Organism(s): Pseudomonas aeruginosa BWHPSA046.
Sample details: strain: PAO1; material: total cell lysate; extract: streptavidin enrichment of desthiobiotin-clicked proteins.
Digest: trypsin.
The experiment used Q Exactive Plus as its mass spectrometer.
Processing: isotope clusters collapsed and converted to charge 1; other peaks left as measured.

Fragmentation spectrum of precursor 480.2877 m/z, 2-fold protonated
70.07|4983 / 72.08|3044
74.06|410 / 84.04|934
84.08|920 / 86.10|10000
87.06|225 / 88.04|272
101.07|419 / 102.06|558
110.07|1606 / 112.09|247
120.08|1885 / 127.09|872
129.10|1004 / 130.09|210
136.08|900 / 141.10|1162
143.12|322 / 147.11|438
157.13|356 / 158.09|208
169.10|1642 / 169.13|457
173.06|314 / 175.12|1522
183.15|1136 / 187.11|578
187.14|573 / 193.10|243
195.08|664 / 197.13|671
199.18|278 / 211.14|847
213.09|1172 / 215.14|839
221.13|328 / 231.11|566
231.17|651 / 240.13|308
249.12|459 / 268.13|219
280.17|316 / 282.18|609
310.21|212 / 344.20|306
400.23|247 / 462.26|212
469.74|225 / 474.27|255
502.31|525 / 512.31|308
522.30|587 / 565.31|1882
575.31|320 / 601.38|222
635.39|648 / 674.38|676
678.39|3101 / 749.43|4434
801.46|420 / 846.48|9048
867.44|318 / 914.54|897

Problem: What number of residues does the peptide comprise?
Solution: 8 residues.

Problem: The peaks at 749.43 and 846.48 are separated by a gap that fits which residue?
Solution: The distance between the peaks is 97.05, which fits the residue mass of proline (P), 97.05.

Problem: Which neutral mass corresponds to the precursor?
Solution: 958.561 Da, where the mass equals 2 times (m/z − 1.00728).

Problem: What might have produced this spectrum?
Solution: {"LPALNLYR": 0.99}

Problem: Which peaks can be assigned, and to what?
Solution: [(70.07, "imm(P)"), (86.10, "imm(L/I)"), (87.06, "imm(N)"), (112.09, "imm(R-NH3)"), (136.08, "imm(Y)"), (141.10, "PA-CO internal"), (158.09, "y1-NH3+"), (169.10, "PA internal"), (175.12, "y1+"), (183.15, "a2+"), (211.14, "b2+"), (282.18, "b3+"), (565.31, "y4+"), (678.39, "y5+"), (749.43, "y6+"), (846.48, "y7+")]

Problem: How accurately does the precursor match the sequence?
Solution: Referenced to the computed m/z of 480.2873, the error is +0.9 ppm.